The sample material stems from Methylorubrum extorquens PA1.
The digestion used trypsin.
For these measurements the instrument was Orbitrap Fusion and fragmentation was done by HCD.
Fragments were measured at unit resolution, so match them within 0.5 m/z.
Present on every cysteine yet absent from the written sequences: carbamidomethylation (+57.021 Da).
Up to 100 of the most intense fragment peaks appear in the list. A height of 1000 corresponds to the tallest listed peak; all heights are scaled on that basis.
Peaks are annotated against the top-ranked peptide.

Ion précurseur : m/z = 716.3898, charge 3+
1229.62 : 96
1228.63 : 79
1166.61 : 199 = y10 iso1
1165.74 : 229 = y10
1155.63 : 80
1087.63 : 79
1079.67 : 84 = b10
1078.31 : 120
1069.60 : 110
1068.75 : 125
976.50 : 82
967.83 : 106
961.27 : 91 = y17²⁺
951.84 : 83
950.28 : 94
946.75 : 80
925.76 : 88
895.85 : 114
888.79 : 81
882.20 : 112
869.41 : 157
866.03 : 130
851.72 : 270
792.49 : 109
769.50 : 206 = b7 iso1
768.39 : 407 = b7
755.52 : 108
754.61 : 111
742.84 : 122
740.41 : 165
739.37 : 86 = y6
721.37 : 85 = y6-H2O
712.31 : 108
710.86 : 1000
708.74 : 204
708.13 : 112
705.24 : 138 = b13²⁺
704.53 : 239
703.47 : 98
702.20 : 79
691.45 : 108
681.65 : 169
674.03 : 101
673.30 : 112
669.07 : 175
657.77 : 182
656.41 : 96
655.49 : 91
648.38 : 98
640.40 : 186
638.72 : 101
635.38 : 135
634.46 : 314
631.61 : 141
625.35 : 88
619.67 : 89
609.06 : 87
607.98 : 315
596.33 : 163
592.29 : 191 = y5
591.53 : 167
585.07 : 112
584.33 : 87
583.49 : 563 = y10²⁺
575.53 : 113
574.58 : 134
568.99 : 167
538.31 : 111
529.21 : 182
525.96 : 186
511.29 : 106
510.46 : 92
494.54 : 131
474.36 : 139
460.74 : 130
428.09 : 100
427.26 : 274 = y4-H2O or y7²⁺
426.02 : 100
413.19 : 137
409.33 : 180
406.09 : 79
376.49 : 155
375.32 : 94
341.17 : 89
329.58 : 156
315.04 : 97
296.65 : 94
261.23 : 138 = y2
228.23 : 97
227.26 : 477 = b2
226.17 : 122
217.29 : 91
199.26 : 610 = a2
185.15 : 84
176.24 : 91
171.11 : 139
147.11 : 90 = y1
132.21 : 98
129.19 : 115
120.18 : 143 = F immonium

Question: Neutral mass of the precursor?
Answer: 2146.148 Da, calculated as (m/z − 1.00728) × 3.

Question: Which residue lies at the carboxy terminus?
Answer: K (lysine).

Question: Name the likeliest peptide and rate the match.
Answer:
1. ILVQAQDITPTNNFFLANK (prob. 99%)

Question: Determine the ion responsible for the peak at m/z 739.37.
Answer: m/z 739.37: y6, the last 6 residues (FFLANK), charge 1+.

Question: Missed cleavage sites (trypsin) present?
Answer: No missed cleavages.

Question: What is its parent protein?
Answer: Putative aliphatic sulfonates-binding protein (ssuA, A0A2N9ANN0), residues 204 to 222.

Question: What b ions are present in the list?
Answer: b2, b7, b10 and b13.